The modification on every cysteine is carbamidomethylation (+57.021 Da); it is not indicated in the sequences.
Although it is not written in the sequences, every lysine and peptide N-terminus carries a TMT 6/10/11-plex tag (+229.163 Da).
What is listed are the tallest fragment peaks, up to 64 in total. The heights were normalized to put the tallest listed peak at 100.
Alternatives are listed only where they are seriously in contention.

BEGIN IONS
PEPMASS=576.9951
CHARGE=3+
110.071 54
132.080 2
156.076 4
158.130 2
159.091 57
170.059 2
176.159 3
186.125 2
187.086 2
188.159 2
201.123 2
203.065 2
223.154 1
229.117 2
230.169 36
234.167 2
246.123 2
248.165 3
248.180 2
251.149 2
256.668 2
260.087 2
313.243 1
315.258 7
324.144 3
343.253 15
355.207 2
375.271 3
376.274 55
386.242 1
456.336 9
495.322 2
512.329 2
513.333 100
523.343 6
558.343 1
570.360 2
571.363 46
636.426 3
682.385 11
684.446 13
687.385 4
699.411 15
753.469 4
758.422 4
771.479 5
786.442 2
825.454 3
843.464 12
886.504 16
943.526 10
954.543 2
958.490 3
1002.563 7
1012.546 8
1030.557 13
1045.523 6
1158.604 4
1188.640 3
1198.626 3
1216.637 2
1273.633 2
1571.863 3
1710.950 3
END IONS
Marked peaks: y1 +K (376.27), y2 +H (513.33), y3 +W (699.41), y4 +S (786.44), y5 +G (843.46), y6 +D (958.49), y7 +S (1045.52), y8 +I (1158.60), y9 +D (1273.63), b1 +I (343.25), b2 +I (456.34), b3 +D (571.36), b4 +I (684.45), b5 +S (771.48), b6 +D (886.50), b7 +G (943.53), b8 +S (1030.56), b9 +W (1216.64), y2-H2O (495.32), y3-NH3 (682.39), y5-H2O (825.45), b5-H2O (753.47), b8-H2O (1012.55), b9-H2O (1198.63), a1 (315.26), a8 (1002.56), a9 (1188.64), internal-IS (201.12), internal-SD (203.07), internal-ID (229.12), internal-SDG (260.09), internal-WH (324.14), Imm-H (110.07), Imm-W (159.09), intact tag (230.17)
Best candidate: IIDISDGSWHK
How sure: 99%
PTMs: only the fixed ones; Chemical formula: C73[13C]8H127N17[15N]2O22; Monoisotopic mass: 1727.9612 Da; Error: +1.3 ppm; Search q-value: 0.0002; From protein: Thrombospondin (M4LY86); Organism: Nematostella vectensis; Residues the ladder does not order: none

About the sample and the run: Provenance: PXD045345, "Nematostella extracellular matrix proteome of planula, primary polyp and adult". The sample under study is from Nematostella vectensis. The sample: material: decellularized mesoglea (extracellular matrix). The proteins were cleaved with trypsin. These spectra were measured on Q Exactive.